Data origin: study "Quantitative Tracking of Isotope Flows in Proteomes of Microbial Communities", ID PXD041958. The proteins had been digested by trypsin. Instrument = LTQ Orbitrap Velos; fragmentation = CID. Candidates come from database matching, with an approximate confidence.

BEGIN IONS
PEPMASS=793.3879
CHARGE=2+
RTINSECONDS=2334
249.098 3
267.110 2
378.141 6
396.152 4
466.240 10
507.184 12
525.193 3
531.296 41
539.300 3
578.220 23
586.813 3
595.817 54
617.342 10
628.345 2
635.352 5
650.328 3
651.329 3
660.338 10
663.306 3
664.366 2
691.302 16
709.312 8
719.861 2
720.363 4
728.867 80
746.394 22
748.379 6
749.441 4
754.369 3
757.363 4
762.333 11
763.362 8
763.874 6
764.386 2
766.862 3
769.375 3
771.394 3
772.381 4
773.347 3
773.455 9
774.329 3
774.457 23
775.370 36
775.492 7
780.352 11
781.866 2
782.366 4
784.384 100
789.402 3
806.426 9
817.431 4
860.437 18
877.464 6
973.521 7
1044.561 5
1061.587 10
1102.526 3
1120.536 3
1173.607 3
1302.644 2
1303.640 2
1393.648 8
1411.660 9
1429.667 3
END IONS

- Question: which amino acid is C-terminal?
  Arginine, R.

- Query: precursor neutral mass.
  The calculation (m/z − 1.00728) × 2 returns 1584.761 Da.

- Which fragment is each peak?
  y4 (466.240), y7 +PSR (806.426), y8 +A (877.464), y10 +AL (1061.587), y10^2 (531.296), y11^2 +E (595.817), y12^2 +E (660.338), y13^2 +H (728.867), b2 +Q(+0.98)H (267.110), b3 +E (396.152), b4 +E (525.193), b6 +AL (709.312), b7 +A (780.352), b10 +PSR (1120.536), b13 +GYA (1411.660), y7-NH3 (789.402), y8-NH3 (860.437), y9-NH3 (973.521), y10-NH3 (1044.561), y11-NH3 (1173.607), y11-H2O^2 (586.813), y12-NH3 (1302.644), y12-H2O^2 (651.329), y13-H2O^2 (719.861), b2-H2O (249.098), b3-H2O (378.141), b4-H2O (507.184), b5-H2O (578.220), b6-H2O (691.302), b10-H2O (1102.526), b13-H2O (1393.648), precursor-H2O^2 (784.384), y12-NH3 M+1 (1303.640)

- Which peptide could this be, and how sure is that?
  1. Q(+0.98)HEEALAPSRGYAR (almost certain, 99%)

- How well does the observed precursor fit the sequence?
  The m/z should be 793.3895 in theory, so the error is -2.0 ppm.

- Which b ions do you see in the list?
  b2, b3, b4, b6, b7, b10 and b13.

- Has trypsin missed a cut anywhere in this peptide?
  The count is 1, after R10.